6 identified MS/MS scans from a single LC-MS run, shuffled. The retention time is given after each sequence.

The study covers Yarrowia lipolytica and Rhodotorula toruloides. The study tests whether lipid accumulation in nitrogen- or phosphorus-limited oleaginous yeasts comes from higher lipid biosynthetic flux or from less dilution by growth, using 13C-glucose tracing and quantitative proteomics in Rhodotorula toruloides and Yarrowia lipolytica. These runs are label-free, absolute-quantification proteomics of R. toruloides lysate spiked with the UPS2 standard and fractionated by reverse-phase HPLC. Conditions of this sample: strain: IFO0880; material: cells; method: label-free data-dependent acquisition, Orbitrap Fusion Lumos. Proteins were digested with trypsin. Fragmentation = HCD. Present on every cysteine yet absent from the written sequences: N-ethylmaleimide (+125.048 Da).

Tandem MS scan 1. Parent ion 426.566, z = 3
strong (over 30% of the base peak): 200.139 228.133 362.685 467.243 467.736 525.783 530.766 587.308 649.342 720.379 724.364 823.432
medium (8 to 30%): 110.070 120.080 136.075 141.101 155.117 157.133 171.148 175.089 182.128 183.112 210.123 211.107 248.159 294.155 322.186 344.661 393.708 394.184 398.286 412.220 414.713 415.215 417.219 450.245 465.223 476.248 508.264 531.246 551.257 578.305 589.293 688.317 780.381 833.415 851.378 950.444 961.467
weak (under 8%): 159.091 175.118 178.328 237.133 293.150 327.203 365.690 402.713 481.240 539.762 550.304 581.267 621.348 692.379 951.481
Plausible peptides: {"NIVQVHHQFR": "99%"}
Fragment matches: y1 (175.118) | y2 (322.186) | y3 (450.245) | y4 (587.308) | y4(2+) (294.155) | y5 (724.364) | y5(2+) (362.685) | y6 (823.432) | y6(2+) (412.220) | y7 (951.481) | y7(2+) (476.248) | y8(2+) (525.783) | b2 (228.133) | b3 (327.203) | y7-NH3(2+) (467.736) | b2-H2O (210.123) | b2-NH3 (211.107) | a2 (200.139) | int(VH) (237.133) | H immonium (110.070) | F immonium (120.080)
RT (min): 36.5

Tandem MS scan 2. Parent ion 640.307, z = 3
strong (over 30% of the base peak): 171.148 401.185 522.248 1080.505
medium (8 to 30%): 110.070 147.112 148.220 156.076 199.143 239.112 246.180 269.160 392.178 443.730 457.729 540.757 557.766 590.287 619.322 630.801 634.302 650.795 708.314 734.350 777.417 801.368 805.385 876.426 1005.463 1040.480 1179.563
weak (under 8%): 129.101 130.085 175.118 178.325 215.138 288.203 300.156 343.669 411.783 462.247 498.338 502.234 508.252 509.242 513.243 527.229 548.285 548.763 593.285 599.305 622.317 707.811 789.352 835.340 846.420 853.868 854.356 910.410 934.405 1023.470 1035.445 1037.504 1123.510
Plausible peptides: {"RFTGHSDLEAADAMELR": "99%"}
Fragment matches: y1 (175.118) | y2 (288.203) | y4 (548.285) | y5 (619.322) | y6 (734.350) | y7 (805.385) | y8 (876.426) | y9 (1005.463) | b4 (462.247) | b5 (599.305) | b5(2+) (300.156) | b6(2+) (343.669) | b7 (801.368) | b7(2+) (401.185) | b8(2+) (457.729) | b9(2+) (522.248) | b10(2+) (557.766) | b11(2+) (593.285) | b12(2+) (650.795) | b7-H2O(2+) (392.178) | b9-H2O(2+) (513.243) | b10-H2O(2+) (548.763) | precursor-H2O(3+) (634.302) | H immonium (110.070)
RT (min): 46.0

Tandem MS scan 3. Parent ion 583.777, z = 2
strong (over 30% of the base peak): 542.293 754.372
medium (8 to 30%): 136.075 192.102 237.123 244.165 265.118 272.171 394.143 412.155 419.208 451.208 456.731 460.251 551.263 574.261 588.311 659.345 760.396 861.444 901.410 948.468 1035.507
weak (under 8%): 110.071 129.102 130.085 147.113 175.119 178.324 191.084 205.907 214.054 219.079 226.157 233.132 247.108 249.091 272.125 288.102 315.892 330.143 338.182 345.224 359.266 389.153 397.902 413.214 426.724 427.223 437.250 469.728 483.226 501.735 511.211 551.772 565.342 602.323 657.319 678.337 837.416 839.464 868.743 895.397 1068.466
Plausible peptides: {"MSSTTAQN[Deamidated]GLR": "99%"}
Fragment matches: y1 (175.119) | y3 (345.224) | y4 (460.251) | y5 (588.311) | y6 (659.345) | y7 (760.396) | y8 (861.444) | y9 (948.468) | y10 (1035.507) | b2 (219.079) | b3-H2O (288.102) | b4-H2O (389.153) | a2 (191.084)
RT (min): 21.3

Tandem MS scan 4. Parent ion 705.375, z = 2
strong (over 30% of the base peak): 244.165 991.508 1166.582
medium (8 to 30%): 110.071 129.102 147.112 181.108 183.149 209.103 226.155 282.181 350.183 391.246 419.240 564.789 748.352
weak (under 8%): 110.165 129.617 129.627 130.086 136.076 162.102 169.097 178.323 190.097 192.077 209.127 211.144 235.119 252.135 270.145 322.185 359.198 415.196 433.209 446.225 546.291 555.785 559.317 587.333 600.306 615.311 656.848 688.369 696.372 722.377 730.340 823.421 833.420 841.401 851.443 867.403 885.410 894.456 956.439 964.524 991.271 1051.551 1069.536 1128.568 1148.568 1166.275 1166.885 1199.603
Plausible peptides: {"PLAHPATYLSDPK": "99%"}
Fragment matches: y1 (147.112) | y2 (244.165) | y4 (446.225) | y6 (722.377) | y7 (823.421) | y8 (894.456) | y9 (991.508) | y10 (1128.568) | y10(2+) (564.789) | y11 (1199.603) | y11(2+) (600.306) | y12(2+) (656.848) | b2 (211.144) | b3 (282.181) | b4 (419.240) | b6 (587.333) | b8 (851.443) | b9 (964.524) | b10 (1051.551) | b11 (1166.582) | y1-H2O (129.102) | y1-NH3 (130.086) | y2-H2O (226.155) | y10-H2O(2+) (555.785) | b11-H2O (1148.568) | a2 (183.149) | a4 (391.246) | precursor-H2O(2+) (696.372) | int(PA) (169.097) | int(AH-CO) (181.108) | int(AH) (209.103) | int(HP) (235.119) | int(PAT-H2O) (252.135) | int(PAT) (270.145) | int(LAH) (322.185) | int(PATY) (433.209) | int(PATYL) (546.291) | H immonium (110.071) | Y immonium (136.076)
RT (min): 48.0

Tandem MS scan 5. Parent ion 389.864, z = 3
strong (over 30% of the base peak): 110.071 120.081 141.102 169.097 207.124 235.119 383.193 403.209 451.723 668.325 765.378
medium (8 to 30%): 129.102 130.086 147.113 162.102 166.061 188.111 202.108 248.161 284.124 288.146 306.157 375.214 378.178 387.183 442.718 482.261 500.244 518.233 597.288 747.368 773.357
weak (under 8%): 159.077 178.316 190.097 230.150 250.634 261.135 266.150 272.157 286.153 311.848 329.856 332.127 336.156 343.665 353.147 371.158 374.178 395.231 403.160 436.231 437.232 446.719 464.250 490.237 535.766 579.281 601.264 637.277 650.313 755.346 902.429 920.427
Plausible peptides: {"PAPHPADSFTK": "99%"}
Fragment matches: y1 (147.113) | y2 (248.161) | y3 (395.231) | y4 (482.261) | y5 (597.288) | y6 (668.325) | y7 (765.378) | y7(2+) (383.193) | y8 (902.429) | y8(2+) (451.723) | y9(2+) (500.244) | y10(2+) (535.766) | b2 (169.097) | b3 (266.150) | b4 (403.209) | b4(2+) (202.108) | b5(2+) (250.634) | b6(2+) (286.153) | b7(2+) (343.665) | b8 (773.357) | b8(2+) (387.183) | b9 (920.427) | y1-H2O (129.102) | y1-NH3 (130.086) | y2-H2O (230.150) | y4-H2O (464.250) | y5-H2O (579.281) | y6-H2O (650.313) | y7-H2O (747.368) | y8-H2O(2+) (442.718) | b8-H2O (755.346) | b8-H2O(2+) (378.178) | a2 (141.102) | a4 (375.214) | int(PH-CO) (207.124) | int(PH) (235.119) | int(PAD) (284.124) | int(APH) (306.157) | int(SFT) (336.156) | int(PADS) (371.158) | int(PHPAD) (518.233) | H immonium (110.071) | F immonium (120.081)
RT (min): 24.0

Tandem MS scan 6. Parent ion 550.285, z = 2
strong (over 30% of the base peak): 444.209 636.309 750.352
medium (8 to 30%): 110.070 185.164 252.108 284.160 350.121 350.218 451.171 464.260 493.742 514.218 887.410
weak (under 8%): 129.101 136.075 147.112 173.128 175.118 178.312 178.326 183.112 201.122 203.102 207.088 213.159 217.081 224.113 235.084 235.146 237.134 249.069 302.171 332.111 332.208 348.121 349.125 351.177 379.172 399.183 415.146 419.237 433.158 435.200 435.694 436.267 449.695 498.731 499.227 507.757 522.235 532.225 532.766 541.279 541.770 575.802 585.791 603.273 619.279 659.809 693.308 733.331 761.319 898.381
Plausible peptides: {"LVHNPNYSR": "99%"}
Fragment matches: y1 (175.118) | y5 (636.309) | y6 (750.352) | y7 (887.410) | y7(2+) (444.209) | y8(2+) (493.742) | b2 (213.159) | b3 (350.218) | b4 (464.260) | y5-NH3 (619.279) | y6-NH3 (733.331) | y7-H2O(2+) (435.200) | y7-NH3(2+) (435.694) | b3-H2O (332.208) | a2 (185.164) | a4 (436.267) | precursor-H2O(2+) (541.279) | precursor-NH3(2+) (541.770) | int(HN-CO) (224.113) | int(VH) (237.134) | int(HN) (252.108) | int(VHN) (351.177) | H immonium (110.070) | Y immonium (136.075)
RT (min): 25.4